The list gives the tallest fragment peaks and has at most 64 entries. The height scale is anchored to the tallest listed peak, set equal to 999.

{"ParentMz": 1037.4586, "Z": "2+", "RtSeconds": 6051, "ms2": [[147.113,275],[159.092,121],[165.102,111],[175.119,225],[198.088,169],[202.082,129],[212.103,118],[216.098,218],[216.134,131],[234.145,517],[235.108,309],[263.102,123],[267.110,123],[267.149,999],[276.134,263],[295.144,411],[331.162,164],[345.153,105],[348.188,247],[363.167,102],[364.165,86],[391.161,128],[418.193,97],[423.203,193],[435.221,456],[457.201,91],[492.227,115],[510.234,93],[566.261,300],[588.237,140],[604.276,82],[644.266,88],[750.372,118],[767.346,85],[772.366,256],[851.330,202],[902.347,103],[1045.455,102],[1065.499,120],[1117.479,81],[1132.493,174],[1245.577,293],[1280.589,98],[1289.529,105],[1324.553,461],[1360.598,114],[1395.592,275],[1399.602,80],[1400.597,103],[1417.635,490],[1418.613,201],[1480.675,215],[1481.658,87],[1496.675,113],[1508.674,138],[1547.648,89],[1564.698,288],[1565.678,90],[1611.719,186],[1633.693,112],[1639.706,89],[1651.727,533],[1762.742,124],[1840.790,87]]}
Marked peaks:
* 147.113 = y1
* 198.088 = internal QS-H2O
* 202.082 = internal SN
* 216.098 = internal QS
* 216.134 = y2-H2O
* 234.145 = y2
* 235.108 = internal SF
* 267.149 = a2
* 276.134 = internal FQ
* 295.144 = b2
* 331.162 = y3-NH3
* 348.188 = y3
* 363.167 = internal FQS
* 418.193 = y4-NH3
* 423.203 = b3
* 435.221 = y4
* 492.227 = b4-H2O
* 510.234 = b4
* 566.261 = y5
* 1045.455 = y10
* 1132.493 = y11
* 1245.577 = y12
* 1324.553 = b12
* 1360.598 = y13
* 1395.592 = b13
* 1399.602 = y14-H2O
* 1400.597 = y14-NH3
* 1417.635 = y14
* 1480.675 = a14
* 1508.674 = b14
* 1564.698 = y15
* 1611.719 = a15
* 1639.706 = b15
* 1651.727 = y16
* 1762.742 = y17-NH3
* 1840.790 = b17
Candidate peptides:
#1 FFQSFGDLSSADAIMSNSK + a sodium ion in place of a proton (+21.982 Da) (site open) (fairly confident, 90%)
Protein match: Globin A1 (GLNA1, M3WVZ4); Species: Felis catus; Precursor neutral mass: 2072.903 Da

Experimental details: The sample under study is from Felis catus. Resource study building a PeptideAtlas of the domestic cat proteome from immortalized feline cell lines, several tissues and serum using DDA proteomics. Tissues come from a single healthy cat, acquired as technical replicate runs; the aim is identification coverage, not comparison between groups. Recorded for this sample: material: brain tissue; health: healthy. Enzyme used for proteolysis: trypsin. MS/MS on Q Exactive HF, fragmentation by HCD.